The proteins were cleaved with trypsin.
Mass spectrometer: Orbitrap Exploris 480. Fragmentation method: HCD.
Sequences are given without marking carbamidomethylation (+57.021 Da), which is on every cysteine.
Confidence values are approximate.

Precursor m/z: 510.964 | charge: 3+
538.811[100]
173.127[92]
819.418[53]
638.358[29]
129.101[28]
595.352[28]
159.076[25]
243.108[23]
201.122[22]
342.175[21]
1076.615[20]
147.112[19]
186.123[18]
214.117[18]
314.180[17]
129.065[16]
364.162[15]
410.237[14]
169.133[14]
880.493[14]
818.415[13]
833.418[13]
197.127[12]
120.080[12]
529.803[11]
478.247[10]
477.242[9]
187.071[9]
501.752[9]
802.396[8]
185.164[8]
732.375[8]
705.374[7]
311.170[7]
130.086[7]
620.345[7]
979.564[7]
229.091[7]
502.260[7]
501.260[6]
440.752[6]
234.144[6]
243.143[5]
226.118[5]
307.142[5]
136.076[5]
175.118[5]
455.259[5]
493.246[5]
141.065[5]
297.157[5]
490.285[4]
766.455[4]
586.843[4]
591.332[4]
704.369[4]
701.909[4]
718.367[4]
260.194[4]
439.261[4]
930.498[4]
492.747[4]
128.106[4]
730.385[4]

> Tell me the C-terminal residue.
Lysine, written K.

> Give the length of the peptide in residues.
Residues: 15.

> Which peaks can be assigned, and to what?
y1 +K (147.112) | y6 (638.358) | y7 +K (766.455) | y8 +N (880.493) | y8++ (440.752) | y9 +V (979.564) | y9++ (490.285) | y10 +P (1076.615) | y10++ (538.811) | y11++ +I (595.352) | y13++ +NV (701.909) | b2 +GA (129.065) | b3 +N (243.108) | b4 +V (342.175) | b5 +I (455.259) | y1-H2O (129.101) | y1-NH3 (130.086) | y6-H2O (620.345) | y6-NH3++ (311.170) | y10-H2O++ (529.803) | b12-H2O++ (586.843) | a4 (314.180) | int. PVNK (439.261)

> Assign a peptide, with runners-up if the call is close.
GANVIPVNKPSLGHK
P(correct): 99%

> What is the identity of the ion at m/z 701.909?
The peak at m/z 701.909 comes from y13++, that is, the last 13 residues (NVIPVNKPSLGHK), charge 2+.